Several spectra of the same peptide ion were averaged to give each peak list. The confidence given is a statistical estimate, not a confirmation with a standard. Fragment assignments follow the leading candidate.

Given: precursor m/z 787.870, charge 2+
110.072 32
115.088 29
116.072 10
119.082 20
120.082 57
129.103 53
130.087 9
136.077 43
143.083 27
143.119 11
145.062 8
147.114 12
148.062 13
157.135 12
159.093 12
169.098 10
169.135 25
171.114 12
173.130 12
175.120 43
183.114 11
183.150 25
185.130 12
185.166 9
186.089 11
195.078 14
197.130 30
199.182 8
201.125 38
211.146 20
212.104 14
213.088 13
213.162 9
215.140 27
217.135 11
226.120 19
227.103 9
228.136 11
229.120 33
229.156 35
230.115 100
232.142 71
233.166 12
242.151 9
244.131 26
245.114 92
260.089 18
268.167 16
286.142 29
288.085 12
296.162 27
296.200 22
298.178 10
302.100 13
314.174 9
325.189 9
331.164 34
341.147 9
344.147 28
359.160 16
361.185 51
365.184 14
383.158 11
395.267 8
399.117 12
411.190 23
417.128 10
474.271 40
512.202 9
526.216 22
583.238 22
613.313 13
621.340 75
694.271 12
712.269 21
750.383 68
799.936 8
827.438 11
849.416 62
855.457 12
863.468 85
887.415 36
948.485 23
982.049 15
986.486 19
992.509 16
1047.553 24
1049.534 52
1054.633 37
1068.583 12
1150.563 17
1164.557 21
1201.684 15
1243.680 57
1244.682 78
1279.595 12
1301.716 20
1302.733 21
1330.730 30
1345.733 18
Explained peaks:
y1	175.12
y2	232.14
y3	361.19
y4	474.27
y5	621.34
y6	750.38
y7	863.47
y8	992.51
y9	1049.53
y10	1164.56
y11	1279.60
b3	296.16
b4	411.19
b5	526.22
b6	583.24
b7-H2O	694.27
a3	268.17
internal-DDG	288.09
internal-DGE	302.10
internal-LDD	344.15
internal-DDGE	417.13
immonium F	120.08
Putative peptide: Q(pyro)ALDDGELEFLEGR, 99%
Calculated mass: 1573.7260 Da | Backbone bonds with an ion: 11 of 13 | Protein: Ubiquinone biosynthesis accessory factor UbiT (ubiT, P64599) | Residues: 43-56 | Taxon: Escherichia coli

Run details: The sample originates from Escherichia coli. Peptide fragmentation: HCD.